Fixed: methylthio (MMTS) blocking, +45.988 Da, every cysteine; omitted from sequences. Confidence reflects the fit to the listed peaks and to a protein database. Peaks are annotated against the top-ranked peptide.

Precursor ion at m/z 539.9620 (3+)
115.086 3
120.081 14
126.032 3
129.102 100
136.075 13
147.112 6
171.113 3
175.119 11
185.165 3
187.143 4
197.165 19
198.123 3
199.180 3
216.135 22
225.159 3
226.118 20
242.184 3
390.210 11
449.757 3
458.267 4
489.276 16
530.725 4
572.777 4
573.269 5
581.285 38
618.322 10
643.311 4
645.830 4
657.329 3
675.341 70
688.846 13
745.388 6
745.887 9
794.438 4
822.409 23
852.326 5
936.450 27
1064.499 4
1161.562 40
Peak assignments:
ion	m/z
y1 +R	175.119
y3 +QS	390.210
y4 +V	489.276
y5 +E	618.322
y6 +G	675.341
y7 +F	822.409
y8 +N	936.450
y10 +PQ	1161.562
y10++	581.285
y12++ +SK	688.846
y13++ +I	745.388
b2 +KI	242.184
y6-H2O	657.329
y10-NH3++	572.777
b2-NH3	225.159
int. PQ-CO	198.123
int. SK	216.135
int. PQ	226.118
immonium F	120.081
y13++ M+1	745.887
Best candidate: KISKPQNFGEVQSR, probability 99%
Matched intensity: 65%
Bond coverage: 10 of 13
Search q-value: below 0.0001
Protein match: Prenylated Rab acceptor 1 (YIP3, P53633)
Position in protein: 47-60
Protein's organism: Saccharomyces cerevisiae
Precursor neutral mass: 1616.864 Da

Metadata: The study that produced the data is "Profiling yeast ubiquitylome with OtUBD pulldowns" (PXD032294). The sample material stems from Saccharomyces cerevisiae. Sample conditions: material: whole cell lysate, affinity pulldown eluate; medium: YPD; time: mid-exponential phase. Enzymatic digestion was performed using trypsin. Instrument: Q Exactive.